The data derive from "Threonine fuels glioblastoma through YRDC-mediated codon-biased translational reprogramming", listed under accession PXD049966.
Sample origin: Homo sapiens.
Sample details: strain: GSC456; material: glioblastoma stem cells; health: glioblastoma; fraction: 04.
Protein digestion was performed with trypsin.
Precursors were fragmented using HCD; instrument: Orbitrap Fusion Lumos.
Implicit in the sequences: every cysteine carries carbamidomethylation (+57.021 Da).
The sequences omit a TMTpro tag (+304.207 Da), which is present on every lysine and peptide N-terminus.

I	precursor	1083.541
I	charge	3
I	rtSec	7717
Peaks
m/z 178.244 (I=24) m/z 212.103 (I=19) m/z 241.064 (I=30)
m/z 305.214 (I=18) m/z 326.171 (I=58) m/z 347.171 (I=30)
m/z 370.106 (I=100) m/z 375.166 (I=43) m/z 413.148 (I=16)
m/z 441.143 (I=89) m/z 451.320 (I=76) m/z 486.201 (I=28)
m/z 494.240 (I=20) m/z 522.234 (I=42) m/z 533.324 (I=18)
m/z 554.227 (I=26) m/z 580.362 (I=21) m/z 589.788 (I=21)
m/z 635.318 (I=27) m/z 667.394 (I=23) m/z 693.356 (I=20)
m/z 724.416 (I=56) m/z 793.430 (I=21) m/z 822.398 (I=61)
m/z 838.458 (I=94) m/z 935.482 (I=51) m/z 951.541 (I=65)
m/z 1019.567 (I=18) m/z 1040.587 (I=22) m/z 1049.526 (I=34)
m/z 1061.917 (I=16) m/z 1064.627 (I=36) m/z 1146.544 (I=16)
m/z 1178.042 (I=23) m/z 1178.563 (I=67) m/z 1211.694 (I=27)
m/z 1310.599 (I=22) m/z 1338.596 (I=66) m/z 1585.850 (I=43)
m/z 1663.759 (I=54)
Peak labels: {"451.32": "y1 +K", "580.36": "y2 +E", "667.39": "y3 +S", "724.42": "y4 +G", "838.46": "y5 +N", "951.54": "y6 +I", "1064.63": "y7 +I", "1211.69": "y8 +F", "1585.85": "y12", "793.43": "y12^2+", "533.32": "b2 +DL", "693.36": "b3 +C", "822.40": "b4 +E", "935.48": "b5 +L", "1049.53": "b6 +N", "1178.56": "b7 +E", "1338.60": "b8 +C", "1663.76": "b11 +PLD", "1310.60": "a8", "212.10": "internal PGG", "326.17": "internal PLD", "375.17": "internal PGGY", "486.20": "internal CPLD", "522.23": "internal PGGYF", "635.32": "internal PGGYFI", "305.21": "whole tag"}
Putative IDs:
* DLCELNECPLDPGGYFIINGSEK 0.99
Modifications: only the fixed ones | Monoisotopic mass: 3247.6026 Da | Matched intensity: 71% | Organism: Homo sapiens | Precursor neutral mass: 3247.601 Da